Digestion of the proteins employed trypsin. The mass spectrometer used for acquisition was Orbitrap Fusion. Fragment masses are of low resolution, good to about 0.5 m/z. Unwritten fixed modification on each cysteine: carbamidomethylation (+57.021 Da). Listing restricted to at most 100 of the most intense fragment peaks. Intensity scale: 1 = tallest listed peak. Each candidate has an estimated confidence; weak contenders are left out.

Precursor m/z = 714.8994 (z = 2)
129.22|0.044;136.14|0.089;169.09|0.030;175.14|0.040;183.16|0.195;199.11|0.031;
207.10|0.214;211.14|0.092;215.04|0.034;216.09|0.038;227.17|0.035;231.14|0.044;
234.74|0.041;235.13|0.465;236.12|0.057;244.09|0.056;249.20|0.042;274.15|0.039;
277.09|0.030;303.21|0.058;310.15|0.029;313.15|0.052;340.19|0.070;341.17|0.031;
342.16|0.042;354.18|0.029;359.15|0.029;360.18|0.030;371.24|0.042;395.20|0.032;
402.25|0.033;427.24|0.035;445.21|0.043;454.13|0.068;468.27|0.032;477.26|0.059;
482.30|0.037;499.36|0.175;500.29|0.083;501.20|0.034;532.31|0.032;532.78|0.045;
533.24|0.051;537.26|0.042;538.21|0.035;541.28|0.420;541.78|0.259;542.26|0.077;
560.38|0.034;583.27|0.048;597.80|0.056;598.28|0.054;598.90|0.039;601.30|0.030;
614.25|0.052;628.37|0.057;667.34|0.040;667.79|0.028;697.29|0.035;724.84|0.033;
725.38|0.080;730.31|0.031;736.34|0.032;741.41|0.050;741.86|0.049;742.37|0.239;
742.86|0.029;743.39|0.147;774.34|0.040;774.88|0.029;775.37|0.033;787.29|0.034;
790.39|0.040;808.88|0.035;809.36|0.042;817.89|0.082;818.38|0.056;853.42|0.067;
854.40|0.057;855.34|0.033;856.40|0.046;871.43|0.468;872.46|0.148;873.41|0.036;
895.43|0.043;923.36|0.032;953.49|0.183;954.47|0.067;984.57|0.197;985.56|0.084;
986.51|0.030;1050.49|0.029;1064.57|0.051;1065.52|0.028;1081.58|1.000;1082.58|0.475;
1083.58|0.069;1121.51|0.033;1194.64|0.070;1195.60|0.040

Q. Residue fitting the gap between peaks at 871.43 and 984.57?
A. The observed gap, 113.14, agrees with the residue mass of leucine or isoleucine (L/I), 113.08.

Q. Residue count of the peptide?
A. Its length is 12 residues.

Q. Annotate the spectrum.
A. 303.21 = y2+ +RK; 402.25 = y3+ +V; 499.36 = y4+ +P; 628.37 = y5+ +E; 742.37 = y6+ +N; 871.43 = y7+ +E; 984.57 = y8+ +I; 1081.58 = y9+ +P; 541.28 = y9++; 1194.64 = y10+ +L; 235.13 = b2+ +YA; 445.21 = b4+ +LP; 482.30 = y4-NH3+; 725.38 = y6-NH3+; 853.42 = y7-H2O+; 1064.57 = y9-NH3+; 427.24 = b4-H2O+; 207.10 = a2+; 872.46 = y7+ iso1; 985.56 = y8+ iso1; 1065.52 = y9-NH3+ iso1; 1082.58 = y9+ iso1; 1195.60 = y10+ iso1

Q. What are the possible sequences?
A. YALPIENEPVRK
Estimated probability: 99%

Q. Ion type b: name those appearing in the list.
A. b2 and b4.